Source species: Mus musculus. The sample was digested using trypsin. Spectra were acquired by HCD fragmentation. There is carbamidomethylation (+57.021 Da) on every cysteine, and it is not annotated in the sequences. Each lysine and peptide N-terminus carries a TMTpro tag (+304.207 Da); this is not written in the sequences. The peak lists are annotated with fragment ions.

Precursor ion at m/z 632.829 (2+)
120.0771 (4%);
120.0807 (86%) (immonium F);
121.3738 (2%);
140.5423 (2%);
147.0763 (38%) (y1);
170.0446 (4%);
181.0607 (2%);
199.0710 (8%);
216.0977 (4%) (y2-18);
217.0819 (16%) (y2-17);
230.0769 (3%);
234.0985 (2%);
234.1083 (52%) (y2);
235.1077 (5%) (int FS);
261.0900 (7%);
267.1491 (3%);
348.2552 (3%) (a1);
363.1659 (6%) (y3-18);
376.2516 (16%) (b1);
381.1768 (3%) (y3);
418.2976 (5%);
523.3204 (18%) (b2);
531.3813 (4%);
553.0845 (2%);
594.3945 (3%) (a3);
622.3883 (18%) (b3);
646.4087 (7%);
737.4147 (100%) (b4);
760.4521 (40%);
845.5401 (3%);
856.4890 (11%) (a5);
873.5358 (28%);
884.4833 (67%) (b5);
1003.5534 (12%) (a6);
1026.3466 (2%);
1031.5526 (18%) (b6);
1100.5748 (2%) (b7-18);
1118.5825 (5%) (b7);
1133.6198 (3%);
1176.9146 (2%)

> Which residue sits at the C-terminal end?
Glutamine, symbol Q.

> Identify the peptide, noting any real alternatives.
{"AFVDFFSQ": "high, 99%"}

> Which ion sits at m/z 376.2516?
m/z 376.2516 is b1: the first residue (A), charge 1+.

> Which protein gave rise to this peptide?
Very-long-chain 3-oxoacyl-CoA reductase (Hsd17b12, O70503), residues 207 to 214.

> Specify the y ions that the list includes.
y1, y2 and y3.

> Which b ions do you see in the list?
b1, b2, b3, b4, b5, b6 and b7.